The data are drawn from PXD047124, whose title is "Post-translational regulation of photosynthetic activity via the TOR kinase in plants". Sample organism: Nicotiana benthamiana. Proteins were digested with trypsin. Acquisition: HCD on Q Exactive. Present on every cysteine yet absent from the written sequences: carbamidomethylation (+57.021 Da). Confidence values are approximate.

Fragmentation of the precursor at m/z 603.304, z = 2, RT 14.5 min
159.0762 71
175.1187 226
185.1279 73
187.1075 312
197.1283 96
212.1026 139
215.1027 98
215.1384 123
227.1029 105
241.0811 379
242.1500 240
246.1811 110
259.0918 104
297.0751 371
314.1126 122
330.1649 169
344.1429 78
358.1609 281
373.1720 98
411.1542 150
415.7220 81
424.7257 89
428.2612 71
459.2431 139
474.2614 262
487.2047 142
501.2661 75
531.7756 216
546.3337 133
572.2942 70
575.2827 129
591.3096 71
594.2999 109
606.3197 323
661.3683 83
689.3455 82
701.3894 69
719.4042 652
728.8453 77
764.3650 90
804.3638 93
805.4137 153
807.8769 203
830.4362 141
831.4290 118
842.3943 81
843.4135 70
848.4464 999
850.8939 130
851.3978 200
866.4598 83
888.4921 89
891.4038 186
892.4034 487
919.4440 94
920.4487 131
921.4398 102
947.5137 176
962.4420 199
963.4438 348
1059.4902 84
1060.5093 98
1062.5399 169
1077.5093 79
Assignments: 848.4464 = y7, 719.4042 = y6, 241.0811 = b2-H2O, 606.3197 = y5, 187.1075 = internal-DV-CO, 358.1609 = b3, 474.2614 = y8(2+), 531.7756 = y9(2+), 947.5137 = y8, 330.1649 = a3, 1062.5399 = y9, 487.2047 = b4, 830.4362 = y7-H2O, 594.2999 = precursor-H2O(2+), 259.0918 = b2, 215.1027 = internal-DV, 424.7257 = y7(2+), 1059.4902 = b9, 415.7220 = y7-H2O(2+), 344.1429 = internal-DVE, 843.4135 = b7, 701.3894 = y6-H2O
Proposed peptides:
1. [Acetyl]-TDVELSRSEK: very high, 99%
PTMs: acetylation on the N-terminus; Formula: C49H84N14O21; Calculated monoisotopic mass: 1204.5935 Da; Explained intensity: 46%